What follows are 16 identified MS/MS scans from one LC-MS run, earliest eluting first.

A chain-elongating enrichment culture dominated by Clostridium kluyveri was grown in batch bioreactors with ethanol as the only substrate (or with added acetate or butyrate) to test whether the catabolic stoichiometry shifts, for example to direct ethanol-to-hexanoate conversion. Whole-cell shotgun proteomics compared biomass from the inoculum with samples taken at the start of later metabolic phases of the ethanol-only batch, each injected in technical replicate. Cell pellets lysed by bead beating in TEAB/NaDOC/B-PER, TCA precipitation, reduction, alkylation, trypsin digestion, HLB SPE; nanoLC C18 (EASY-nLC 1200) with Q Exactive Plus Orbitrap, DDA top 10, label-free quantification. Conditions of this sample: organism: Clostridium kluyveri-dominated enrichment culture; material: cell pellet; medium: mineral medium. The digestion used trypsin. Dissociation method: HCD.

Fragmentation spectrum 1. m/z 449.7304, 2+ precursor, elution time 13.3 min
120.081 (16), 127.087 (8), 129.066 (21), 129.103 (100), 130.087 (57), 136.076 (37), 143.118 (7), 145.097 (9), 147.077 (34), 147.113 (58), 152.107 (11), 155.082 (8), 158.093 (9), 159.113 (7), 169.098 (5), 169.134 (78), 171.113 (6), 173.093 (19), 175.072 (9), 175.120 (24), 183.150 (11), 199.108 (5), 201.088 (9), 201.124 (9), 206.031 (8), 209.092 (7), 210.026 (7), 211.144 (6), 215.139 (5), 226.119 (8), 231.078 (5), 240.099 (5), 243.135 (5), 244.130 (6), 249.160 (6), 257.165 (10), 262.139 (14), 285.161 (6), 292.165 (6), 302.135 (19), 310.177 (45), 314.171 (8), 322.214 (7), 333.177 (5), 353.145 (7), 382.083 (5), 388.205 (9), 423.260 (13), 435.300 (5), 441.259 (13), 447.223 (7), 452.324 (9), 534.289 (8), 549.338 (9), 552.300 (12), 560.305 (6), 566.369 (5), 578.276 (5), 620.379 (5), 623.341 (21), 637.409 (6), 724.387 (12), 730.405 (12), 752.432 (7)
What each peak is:
m/z 147.113: y1
m/z 310.177: y2
m/z 423.260: y3
m/z 552.300: y4
m/z 623.341: y5
m/z 724.387: y6
m/z 175.072: b2
m/z 129.103: y1-H2O
m/z 130.087: y1-NH3
m/z 292.165: y2-H2O
m/z 534.289: y4-H2O
m/z 147.077: a2
m/z 302.135: internal TAE
m/z 314.171: internal AEI
m/z 136.076: immonium Y
Interpretation: SSTAEIYK
ID confidence: 0.99
Modified residues: none | Theoretical neutral mass: 897.4444 Da | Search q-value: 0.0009

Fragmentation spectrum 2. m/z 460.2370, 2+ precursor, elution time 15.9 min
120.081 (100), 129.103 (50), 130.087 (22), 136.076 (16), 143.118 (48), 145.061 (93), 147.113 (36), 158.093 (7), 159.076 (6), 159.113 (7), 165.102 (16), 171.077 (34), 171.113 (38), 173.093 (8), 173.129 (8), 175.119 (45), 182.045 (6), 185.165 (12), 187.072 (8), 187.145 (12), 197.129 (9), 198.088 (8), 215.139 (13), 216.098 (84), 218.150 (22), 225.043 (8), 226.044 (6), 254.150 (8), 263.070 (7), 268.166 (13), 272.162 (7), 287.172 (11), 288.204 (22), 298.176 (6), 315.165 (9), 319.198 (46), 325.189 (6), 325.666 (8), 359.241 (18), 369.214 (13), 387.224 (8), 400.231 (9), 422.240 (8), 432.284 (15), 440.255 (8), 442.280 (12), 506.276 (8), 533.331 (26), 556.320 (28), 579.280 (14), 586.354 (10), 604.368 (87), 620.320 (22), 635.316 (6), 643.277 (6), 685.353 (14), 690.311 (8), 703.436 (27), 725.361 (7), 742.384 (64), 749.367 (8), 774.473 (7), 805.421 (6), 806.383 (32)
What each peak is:
m/z 175.119: y1
m/z 288.204: y2
m/z 359.241: y3
m/z 506.276: y4
m/z 620.320: y5
m/z 749.367: y6
m/z 806.383: y7
m/z 171.113: b2
m/z 158.093: y1-NH3
m/z 442.280: y4-CH4SO
m/z 556.320: y5-CH4SO
m/z 742.384: y7-CH4SO
m/z 143.118: a2
m/z 272.162: a3
Interpretation: LGENM[Oxidation]AIR
ID confidence: 0.99
Modified residues: oxidation on M5 | Theoretical neutral mass: 918.4593 Da | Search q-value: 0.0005

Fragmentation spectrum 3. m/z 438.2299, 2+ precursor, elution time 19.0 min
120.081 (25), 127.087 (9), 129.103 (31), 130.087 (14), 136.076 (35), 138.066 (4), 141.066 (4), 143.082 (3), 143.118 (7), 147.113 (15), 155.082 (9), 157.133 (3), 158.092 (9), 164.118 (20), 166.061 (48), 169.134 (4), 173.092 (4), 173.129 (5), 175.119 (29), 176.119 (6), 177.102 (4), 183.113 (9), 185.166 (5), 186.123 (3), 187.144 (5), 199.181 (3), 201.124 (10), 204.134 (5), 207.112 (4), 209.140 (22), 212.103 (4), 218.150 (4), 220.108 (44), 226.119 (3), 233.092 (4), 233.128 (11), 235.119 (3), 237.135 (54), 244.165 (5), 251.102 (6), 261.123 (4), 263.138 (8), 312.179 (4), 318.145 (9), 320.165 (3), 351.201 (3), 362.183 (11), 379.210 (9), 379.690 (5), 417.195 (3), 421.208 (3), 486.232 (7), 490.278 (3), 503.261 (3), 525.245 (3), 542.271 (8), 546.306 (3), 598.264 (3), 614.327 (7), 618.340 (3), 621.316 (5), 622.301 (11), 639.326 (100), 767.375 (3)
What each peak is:
m/z 175.119: y1
m/z 379.210: y3
m/z 542.271: y4
m/z 639.326: y5
m/z 320.165: y5^2
m/z 237.135: b2
m/z 158.092: y1-NH3
m/z 362.183: y3-NH3
m/z 525.245: y4-NH3
m/z 622.301: y5-NH3
m/z 209.140: a2
m/z 233.128: internal PY-CO
m/z 235.119: internal HP
m/z 261.123: internal PY
m/z 318.145: internal PYG
m/z 120.081: immonium F
m/z 136.076: immonium Y
Interpretation: VHPYGFR
ID confidence: 0.90
Modified residues: none | Theoretical neutral mass: 874.4450 Da | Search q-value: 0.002

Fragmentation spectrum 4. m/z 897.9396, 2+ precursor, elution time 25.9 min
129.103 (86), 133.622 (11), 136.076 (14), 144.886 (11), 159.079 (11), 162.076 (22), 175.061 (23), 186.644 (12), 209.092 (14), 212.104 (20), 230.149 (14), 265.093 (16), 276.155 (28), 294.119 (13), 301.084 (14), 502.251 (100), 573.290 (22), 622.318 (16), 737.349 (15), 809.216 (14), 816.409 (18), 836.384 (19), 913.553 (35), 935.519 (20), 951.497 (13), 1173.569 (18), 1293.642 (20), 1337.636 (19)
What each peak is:
m/z 276.155: y2
m/z 502.251: y4
m/z 573.290: y5
m/z 816.409: y7
m/z 1173.569: y10
m/z 159.079: b2
m/z 622.318: b6
m/z 737.349: b7
m/z 1293.642: b12
m/z 129.103: y1-H2O
m/z 212.104: b3-H2O
m/z 230.149: internal TK
m/z 136.076: immonium Y
Interpretation: ASATKYDEIDKAPEEK
ID confidence: 0.90
Modified residues: none | Theoretical neutral mass: 1793.8683 Da | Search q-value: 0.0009

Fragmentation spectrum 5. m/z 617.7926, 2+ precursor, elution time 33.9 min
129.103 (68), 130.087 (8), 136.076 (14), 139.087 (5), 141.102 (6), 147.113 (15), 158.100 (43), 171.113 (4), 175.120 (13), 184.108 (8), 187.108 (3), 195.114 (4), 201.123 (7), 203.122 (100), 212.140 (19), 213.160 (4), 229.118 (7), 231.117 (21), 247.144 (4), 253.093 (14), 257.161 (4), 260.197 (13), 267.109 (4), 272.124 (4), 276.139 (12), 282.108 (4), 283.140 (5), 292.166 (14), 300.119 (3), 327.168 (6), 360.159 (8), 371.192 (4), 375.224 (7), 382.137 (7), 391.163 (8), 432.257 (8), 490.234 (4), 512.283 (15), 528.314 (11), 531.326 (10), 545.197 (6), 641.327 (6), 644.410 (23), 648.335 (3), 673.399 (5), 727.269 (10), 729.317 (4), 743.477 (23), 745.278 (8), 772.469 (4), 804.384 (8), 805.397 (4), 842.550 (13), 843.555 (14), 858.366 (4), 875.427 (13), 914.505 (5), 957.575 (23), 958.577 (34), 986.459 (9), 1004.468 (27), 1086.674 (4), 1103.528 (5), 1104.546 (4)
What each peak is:
m/z 147.113: y1
m/z 260.197: y2
m/z 375.224: y3
m/z 512.283: y4
m/z 641.327: y5
m/z 804.384: y6
m/z 875.427: y7
m/z 1004.468: y8
m/z 1103.528: y9
m/z 231.117: b2
m/z 360.159: b3
m/z 129.103: y1-H2O
m/z 130.087: y1-NH3
m/z 986.459: y8-H2O
m/z 203.122: a2
m/z 382.137: internal EHD
m/z 545.197: internal YEHD
m/z 136.076: immonium Y
Interpretation: MVEAYEHDLK
ID confidence: 0.99
Modified residues: none | Theoretical neutral mass: 1233.5700 Da | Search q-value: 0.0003

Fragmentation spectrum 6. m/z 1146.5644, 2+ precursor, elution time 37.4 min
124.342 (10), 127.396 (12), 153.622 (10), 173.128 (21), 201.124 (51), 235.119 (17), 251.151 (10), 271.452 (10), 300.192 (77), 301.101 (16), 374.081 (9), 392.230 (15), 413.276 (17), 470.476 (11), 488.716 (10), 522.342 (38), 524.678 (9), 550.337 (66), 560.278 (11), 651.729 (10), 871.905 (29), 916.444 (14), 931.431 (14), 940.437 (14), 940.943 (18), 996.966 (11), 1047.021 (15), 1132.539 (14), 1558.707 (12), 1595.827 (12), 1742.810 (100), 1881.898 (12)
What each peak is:
m/z 560.278: y4
m/z 916.444: y7
m/z 1132.539: y9
m/z 1558.707: y13
m/z 1742.810: y15
m/z 871.905: y15^2
m/z 940.437: y16^2
m/z 996.966: y17^2
m/z 201.124: b2
m/z 300.192: b3
m/z 413.276: b4
m/z 550.337: b5
m/z 931.431: y16-H2O^2
m/z 173.128: a2
m/z 522.342: a5
m/z 235.119: internal HP
m/z 251.151: internal IH
m/z 940.943: y16^2 isotope
Interpretation: SLVIHPSSTTHSELNEEQQR
ID confidence: 0.90
Modified residues: none | Theoretical neutral mass: 2291.1142 Da | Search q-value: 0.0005

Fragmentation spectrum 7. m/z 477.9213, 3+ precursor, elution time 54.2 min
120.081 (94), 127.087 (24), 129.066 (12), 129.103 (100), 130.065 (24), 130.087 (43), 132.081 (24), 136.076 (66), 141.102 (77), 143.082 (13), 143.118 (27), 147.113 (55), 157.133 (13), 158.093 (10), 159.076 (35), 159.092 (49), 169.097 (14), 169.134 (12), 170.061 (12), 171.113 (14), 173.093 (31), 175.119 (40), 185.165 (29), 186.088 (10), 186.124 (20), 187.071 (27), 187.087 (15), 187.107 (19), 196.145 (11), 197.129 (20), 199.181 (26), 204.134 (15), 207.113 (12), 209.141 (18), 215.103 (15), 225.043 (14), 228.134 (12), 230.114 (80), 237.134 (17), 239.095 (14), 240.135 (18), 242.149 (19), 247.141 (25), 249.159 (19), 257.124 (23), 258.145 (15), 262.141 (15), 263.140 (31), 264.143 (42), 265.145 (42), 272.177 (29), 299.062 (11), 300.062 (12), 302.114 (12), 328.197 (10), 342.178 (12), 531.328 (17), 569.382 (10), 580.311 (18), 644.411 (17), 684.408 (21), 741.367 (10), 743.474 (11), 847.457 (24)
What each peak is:
m/z 147.113: y1
m/z 262.141: y2
m/z 847.457: y7
m/z 129.103: y1-H2O
m/z 130.087: y1-NH3
m/z 272.177: a2
m/z 159.092: immonium W
Interpretation: LWDAVTNEKLDK
ID confidence: 0.90
Modified residues: none | Theoretical neutral mass: 1430.7405 Da | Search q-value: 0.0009

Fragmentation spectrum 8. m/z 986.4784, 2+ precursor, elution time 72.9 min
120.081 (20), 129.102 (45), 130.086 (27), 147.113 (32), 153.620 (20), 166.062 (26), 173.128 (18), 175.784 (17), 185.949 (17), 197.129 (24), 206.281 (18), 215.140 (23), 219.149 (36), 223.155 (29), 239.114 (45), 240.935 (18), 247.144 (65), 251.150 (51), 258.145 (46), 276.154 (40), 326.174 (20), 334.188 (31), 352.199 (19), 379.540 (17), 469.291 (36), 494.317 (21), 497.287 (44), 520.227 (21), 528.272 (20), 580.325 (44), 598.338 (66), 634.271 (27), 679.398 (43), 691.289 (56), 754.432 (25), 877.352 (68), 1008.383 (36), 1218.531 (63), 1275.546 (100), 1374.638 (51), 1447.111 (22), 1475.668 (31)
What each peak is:
m/z 147.113: y1
m/z 276.154: y2
m/z 520.227: y4
m/z 634.271: y5
m/z 691.289: y6
m/z 877.352: y8
m/z 1008.383: y9
m/z 1218.531: y11
m/z 1275.546: y12
m/z 1374.638: y13
m/z 1475.668: y14
m/z 247.144: b2
m/z 497.287: b4
m/z 598.338: b5
m/z 754.432: b7
m/z 129.102: y1-H2O
m/z 130.086: y1-NH3
m/z 258.145: y2-H2O
m/z 580.325: b5-H2O
m/z 679.398: b6-H2O
m/z 219.149: a2
m/z 469.291: a4
m/z 223.155: internal IH-CO
m/z 239.114: internal HT
m/z 251.150: internal IH
m/z 334.188: internal IHT-H2O
m/z 352.199: internal IHT
m/z 120.081: immonium F
Interpretation: FVIHTVGPIMGEGNEDEK
ID confidence: 0.99
Modified residues: none | Theoretical neutral mass: 1970.9408 Da | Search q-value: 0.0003

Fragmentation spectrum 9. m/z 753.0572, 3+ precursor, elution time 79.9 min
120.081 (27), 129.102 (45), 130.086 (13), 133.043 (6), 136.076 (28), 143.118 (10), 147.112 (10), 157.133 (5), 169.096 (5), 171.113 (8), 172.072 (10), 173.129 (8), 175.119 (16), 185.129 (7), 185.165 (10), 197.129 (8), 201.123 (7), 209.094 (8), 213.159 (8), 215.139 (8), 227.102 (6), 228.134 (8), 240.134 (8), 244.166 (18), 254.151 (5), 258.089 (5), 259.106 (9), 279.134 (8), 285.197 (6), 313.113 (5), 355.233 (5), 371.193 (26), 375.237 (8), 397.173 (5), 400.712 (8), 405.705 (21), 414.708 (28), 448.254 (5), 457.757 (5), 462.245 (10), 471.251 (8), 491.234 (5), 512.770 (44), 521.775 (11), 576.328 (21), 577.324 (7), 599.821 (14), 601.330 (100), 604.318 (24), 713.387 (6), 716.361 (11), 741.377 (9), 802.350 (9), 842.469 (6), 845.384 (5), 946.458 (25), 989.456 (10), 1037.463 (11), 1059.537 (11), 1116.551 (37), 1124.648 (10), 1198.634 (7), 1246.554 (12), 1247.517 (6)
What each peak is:
m/z 175.119: y1
m/z 375.237: y3
m/z 601.330: y5
m/z 716.361: y6
m/z 946.458: y8
m/z 1059.537: y9
m/z 1116.551: y10
m/z 491.234: b4
m/z 604.318: b5
m/z 741.377: b6
m/z 371.193: b6^2
m/z 414.708: b7^2
m/z 471.251: b8^2
m/z 521.775: b9^2
m/z 1198.634: b11
m/z 599.821: b11^2
m/z 405.705: b7-H2O^2
m/z 462.245: b8-H2O^2
m/z 512.770: b9-H2O^2
m/z 576.328: a5
m/z 713.387: a6
m/z 143.118: internal GI-CO
m/z 171.113: internal GI
m/z 173.129: internal SL-CO
m/z 197.129: internal LT-H2O
m/z 201.123: internal SL
m/z 209.094: internal PE-H2O
m/z 215.139: internal LT
m/z 227.102: internal PE
m/z 228.134: internal NI
m/z 136.076: immonium Y
Interpretation: RGYNIHSLTVGITEDPEISR
ID confidence: 0.99
Modified residues: none | Theoretical neutral mass: 2256.1499 Da | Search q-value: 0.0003

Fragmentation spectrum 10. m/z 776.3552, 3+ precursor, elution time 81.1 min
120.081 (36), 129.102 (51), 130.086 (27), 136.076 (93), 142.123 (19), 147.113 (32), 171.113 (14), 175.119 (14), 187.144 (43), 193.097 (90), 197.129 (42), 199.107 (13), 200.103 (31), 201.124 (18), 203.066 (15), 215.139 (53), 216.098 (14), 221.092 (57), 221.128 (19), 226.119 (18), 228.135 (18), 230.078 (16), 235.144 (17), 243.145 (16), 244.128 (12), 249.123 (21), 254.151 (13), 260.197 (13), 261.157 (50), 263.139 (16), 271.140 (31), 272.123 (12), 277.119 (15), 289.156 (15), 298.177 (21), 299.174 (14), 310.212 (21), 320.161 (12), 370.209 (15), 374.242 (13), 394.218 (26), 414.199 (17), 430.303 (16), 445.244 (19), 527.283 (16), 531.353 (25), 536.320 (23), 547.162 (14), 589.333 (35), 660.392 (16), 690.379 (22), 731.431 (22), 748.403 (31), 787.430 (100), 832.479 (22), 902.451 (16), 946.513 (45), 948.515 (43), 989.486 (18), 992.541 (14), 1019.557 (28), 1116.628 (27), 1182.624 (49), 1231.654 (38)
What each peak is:
m/z 147.113: y1
m/z 261.157: y2
m/z 374.242: y3
m/z 589.333: y5
m/z 690.379: y6
m/z 787.430: y7
m/z 394.218: y7^2
m/z 902.451: y8
m/z 989.486: y9
m/z 215.139: b2
m/z 129.102: y1-H2O
m/z 130.086: y1-NH3
m/z 243.145: y2-H2O
m/z 244.128: y2-NH3
m/z 197.129: b2-H2O
m/z 310.212: b3-H2O
m/z 187.144: a2
m/z 414.199: internal PTTN
m/z 527.283: internal PTTNI
m/z 120.081: immonium F
Interpretation: ITLTFESDDNDSSDPTTNINK
ID confidence: 0.90
Modified residues: none | Theoretical neutral mass: 2326.0448 Da | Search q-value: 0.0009

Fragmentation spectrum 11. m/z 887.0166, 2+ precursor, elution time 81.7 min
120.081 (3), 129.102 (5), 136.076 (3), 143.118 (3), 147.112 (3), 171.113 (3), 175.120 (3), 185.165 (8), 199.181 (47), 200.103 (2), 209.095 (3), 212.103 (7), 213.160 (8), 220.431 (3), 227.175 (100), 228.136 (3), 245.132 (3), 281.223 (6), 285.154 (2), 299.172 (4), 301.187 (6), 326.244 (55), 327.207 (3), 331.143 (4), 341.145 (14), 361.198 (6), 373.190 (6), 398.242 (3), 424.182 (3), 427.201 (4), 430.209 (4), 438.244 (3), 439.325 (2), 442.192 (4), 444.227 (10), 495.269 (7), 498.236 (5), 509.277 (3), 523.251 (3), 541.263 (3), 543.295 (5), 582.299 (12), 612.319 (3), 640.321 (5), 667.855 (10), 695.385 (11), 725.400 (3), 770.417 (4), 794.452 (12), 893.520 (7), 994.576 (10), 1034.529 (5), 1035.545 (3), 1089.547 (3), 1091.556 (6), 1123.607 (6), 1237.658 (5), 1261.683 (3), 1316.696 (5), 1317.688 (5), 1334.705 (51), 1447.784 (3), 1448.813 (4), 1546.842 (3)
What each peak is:
m/z 147.112: y1
m/z 301.187: y3
m/z 438.244: y4
m/z 495.269: y5
m/z 582.299: y6
m/z 695.385: y7
m/z 794.452: y8
m/z 893.520: y9
m/z 994.576: y10
m/z 1123.607: y11
m/z 1237.658: y12
m/z 1334.705: y13
m/z 667.855: y13^2
m/z 1447.784: y14
m/z 1546.842: y15
m/z 227.175: b2
m/z 326.244: b3
m/z 439.325: b4
m/z 129.102: y1-H2O
m/z 1316.696: y13-H2O
m/z 1317.688: y13-NH3
m/z 199.181: a2
m/z 185.165: internal IV-CO
m/z 212.103: internal PN
m/z 213.160: internal IV
m/z 341.145: internal PNE
m/z 442.192: internal PNET
m/z 541.263: internal PNETV
Interpretation: IIVLPNETVVLSGHGPK
ID confidence: 0.99
Modified residues: none | Theoretical neutral mass: 1772.0196 Da | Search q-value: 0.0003

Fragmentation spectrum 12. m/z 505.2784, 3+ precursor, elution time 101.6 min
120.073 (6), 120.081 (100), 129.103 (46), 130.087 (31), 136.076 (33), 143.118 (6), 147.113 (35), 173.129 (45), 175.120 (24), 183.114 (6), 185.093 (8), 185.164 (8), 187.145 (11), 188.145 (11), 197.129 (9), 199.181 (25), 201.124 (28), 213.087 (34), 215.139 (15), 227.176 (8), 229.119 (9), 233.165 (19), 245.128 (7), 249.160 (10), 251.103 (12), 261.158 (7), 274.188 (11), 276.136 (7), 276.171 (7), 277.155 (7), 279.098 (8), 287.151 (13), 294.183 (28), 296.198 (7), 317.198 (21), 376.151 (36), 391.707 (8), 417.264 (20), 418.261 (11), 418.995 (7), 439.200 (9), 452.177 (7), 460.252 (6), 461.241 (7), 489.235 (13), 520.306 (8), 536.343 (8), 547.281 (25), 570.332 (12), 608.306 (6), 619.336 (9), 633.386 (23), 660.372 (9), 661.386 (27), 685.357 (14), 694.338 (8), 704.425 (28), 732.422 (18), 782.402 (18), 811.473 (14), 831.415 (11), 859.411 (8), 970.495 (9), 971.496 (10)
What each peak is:
m/z 147.113: y1
m/z 294.183: y2
m/z 570.332: y4
m/z 685.357: y5
m/z 782.402: y6
m/z 391.707: y6^2
m/z 261.158: b2
m/z 417.264: b3
m/z 661.386: b5
m/z 732.422: b6
m/z 129.103: y1-H2O
m/z 130.087: y1-NH3
m/z 276.171: y2-H2O
m/z 277.155: y2-NH3
m/z 811.473: b7-H2O
m/z 233.165: a2
m/z 633.386: a5
m/z 704.425: a6
m/z 376.151: internal PDY
m/z 489.235: internal PDYL
m/z 120.081: immonium F
m/z 136.076: immonium Y
Interpretation: LFRPFAPDYLFK
ID confidence: 0.99
Modified residues: none | Theoretical neutral mass: 1512.8129 Da | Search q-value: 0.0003

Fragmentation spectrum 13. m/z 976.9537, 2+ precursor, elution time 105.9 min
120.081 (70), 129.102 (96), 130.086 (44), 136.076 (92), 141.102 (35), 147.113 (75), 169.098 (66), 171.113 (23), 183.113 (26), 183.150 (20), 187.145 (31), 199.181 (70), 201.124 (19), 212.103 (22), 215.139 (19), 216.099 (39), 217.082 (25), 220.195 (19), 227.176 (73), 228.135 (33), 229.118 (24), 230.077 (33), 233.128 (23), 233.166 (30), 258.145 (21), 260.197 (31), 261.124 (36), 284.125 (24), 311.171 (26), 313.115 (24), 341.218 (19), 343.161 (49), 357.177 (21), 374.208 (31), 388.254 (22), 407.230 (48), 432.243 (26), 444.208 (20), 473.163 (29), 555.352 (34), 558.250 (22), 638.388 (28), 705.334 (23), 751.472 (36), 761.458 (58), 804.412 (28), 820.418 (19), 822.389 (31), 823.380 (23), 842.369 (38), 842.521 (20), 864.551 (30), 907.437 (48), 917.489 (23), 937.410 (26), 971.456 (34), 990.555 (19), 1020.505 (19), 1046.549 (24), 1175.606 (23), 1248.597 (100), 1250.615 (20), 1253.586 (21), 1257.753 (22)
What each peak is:
m/z 147.113: y1
m/z 407.230: y3
m/z 822.389: y6
m/z 937.410: y7
m/z 1248.597: y10
m/z 228.135: b2
m/z 343.161: b3
m/z 444.208: b4
m/z 558.250: b5
m/z 705.334: b6
m/z 129.102: y1-H2O
m/z 130.086: y1-NH3
m/z 120.081: immonium F
m/z 136.076: immonium Y
Interpretation: LNDTNFPTIDWNDPYK
ID confidence: 0.99
Modified residues: none | Theoretical neutral mass: 1951.8952 Da | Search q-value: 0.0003

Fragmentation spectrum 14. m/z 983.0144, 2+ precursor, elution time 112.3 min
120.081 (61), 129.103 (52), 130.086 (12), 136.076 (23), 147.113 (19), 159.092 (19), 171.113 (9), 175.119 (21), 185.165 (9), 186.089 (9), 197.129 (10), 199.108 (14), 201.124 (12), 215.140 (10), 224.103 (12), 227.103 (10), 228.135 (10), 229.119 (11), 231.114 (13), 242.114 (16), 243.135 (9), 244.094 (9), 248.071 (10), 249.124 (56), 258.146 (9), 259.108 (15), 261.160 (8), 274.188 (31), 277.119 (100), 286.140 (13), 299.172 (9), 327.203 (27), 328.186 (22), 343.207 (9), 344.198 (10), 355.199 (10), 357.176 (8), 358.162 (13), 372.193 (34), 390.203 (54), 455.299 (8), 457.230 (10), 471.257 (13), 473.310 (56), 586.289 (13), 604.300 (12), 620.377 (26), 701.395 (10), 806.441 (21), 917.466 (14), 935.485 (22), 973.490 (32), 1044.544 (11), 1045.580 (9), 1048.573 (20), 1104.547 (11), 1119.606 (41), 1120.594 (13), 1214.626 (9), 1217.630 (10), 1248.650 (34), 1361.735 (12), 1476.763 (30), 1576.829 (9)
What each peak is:
m/z 147.113: y1
m/z 473.310: y4
m/z 620.377: y5
m/z 806.441: y7
m/z 935.485: y8
m/z 1048.573: y9
m/z 1119.606: y10
m/z 1248.650: y11
m/z 1361.735: y12
m/z 1476.763: y13
m/z 277.119: b2
m/z 390.203: b3
m/z 604.300: b5
m/z 917.466: b8
m/z 129.103: y1-H2O
m/z 130.086: y1-NH3
m/z 455.299: y4-H2O
m/z 259.108: b2-H2O
m/z 372.193: b3-H2O
m/z 471.257: b4-H2O
m/z 586.289: b5-H2O
m/z 249.124: a2
m/z 171.113: internal PT-CO
m/z 199.108: internal PT
m/z 201.124: internal DI-CO
m/z 215.140: internal IE-CO
m/z 229.119: internal DI
m/z 243.135: internal IE
m/z 261.160: internal FL
m/z 327.203: internal PTK
m/z 328.186: internal LVD
m/z 358.162: internal DIE
m/z 457.230: internal VDIE
m/z 120.081: immonium F
Interpretation: EFLVDIEAIEGEFPTKK
ID confidence: 0.99
Modified residues: none | Theoretical neutral mass: 1964.0143 Da | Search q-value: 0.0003

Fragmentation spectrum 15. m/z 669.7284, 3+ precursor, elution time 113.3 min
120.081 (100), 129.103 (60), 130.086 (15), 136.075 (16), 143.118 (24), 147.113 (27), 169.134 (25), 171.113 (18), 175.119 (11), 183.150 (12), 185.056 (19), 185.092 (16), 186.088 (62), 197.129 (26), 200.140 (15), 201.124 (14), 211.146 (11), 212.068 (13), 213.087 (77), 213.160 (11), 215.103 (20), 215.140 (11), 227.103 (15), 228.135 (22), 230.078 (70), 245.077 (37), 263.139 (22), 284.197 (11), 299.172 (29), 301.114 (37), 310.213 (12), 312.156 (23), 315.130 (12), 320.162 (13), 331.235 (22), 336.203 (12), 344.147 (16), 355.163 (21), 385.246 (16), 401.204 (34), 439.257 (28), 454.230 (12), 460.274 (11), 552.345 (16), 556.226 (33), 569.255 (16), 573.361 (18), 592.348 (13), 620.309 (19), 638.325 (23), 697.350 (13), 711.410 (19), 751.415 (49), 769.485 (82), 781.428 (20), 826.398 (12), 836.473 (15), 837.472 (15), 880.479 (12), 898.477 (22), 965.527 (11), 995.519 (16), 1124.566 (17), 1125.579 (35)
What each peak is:
m/z 147.113: y1
m/z 331.235: y3
m/z 460.274: y4
m/z 573.361: y5
m/z 769.485: y7
m/z 385.246: y7^2
m/z 336.203: b3
m/z 638.325: b6
m/z 751.415: b7
m/z 898.477: b8
m/z 129.103: y1-H2O
m/z 130.086: y1-NH3
m/z 200.140: y2-H2O
m/z 201.124: y2-NH3
m/z 620.309: b6-H2O
m/z 880.479: b8-H2O
m/z 310.213: internal IPV
m/z 439.257: internal PVLE
m/z 120.081: immonium F
Interpretation: VVHTSNIFLNIPVLELAK
ID confidence: 0.99
Modified residues: none | Theoretical neutral mass: 2006.1564 Da | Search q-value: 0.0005

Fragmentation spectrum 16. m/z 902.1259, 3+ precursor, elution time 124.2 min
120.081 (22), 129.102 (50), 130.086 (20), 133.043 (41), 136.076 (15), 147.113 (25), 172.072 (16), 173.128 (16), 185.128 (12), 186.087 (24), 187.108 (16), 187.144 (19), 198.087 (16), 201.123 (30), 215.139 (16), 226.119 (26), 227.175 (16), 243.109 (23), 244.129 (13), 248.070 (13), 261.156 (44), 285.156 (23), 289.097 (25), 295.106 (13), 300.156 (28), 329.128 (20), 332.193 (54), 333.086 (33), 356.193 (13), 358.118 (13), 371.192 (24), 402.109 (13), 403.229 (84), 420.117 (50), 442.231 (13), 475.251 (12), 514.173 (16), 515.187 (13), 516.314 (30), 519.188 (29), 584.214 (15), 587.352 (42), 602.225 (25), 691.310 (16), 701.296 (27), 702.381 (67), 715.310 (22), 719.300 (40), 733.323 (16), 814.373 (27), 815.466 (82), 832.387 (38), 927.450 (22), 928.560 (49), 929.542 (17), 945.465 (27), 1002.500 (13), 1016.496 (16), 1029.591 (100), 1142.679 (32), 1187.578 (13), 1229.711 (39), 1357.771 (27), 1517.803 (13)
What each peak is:
m/z 147.113: y1
m/z 261.156: y2
m/z 332.193: y3
m/z 403.229: y4
m/z 516.314: y5
m/z 587.352: y6
m/z 702.381: y7
m/z 815.466: y8
m/z 1029.591: y10
m/z 1142.679: y11
m/z 1229.711: y12
m/z 1357.771: y14
m/z 1517.803: y15
m/z 187.108: b2
m/z 519.188: b5
m/z 719.300: b7
m/z 832.387: b8
m/z 945.465: b9
m/z 1002.500: b10
m/z 1187.578: b12
m/z 129.102: y1-H2O
m/z 130.086: y1-NH3
m/z 244.129: y2-NH3
m/z 329.128: b3-H2O
m/z 701.296: b7-H2O
m/z 814.373: b8-H2O
m/z 691.310: a7
m/z 172.072: internal GN
m/z 173.128: internal SI-CO
m/z 185.128: internal AL
m/z 186.087: internal NA
m/z 187.144: internal LT-CO
m/z 201.123: internal SI
m/z 215.139: internal LT
m/z 227.175: internal II
m/z 243.109: internal GNA
m/z 248.070: internal SC[Carbamidomethyl]
m/z 285.156: internal LGN
m/z 289.097: internal AC[Carbamidomethyl]G
m/z 300.156: internal LDA
m/z 333.086: internal C[Carbamidomethyl]GD
m/z 356.193: internal LGNA
m/z 371.192: internal DALA
m/z 420.117: internal SC[Carbamidomethyl]GD
m/z 133.043: immonium C(cam)
Interpretation: VSC[Carbamidomethyl]GDSIILGNAC[Carbamidomethyl]GASLTLLDALAANK
ID confidence: 0.99
Modified residues: carbamidomethylation on C3 and carbamidomethylation on C13 | Theoretical neutral mass: 2703.3572 Da | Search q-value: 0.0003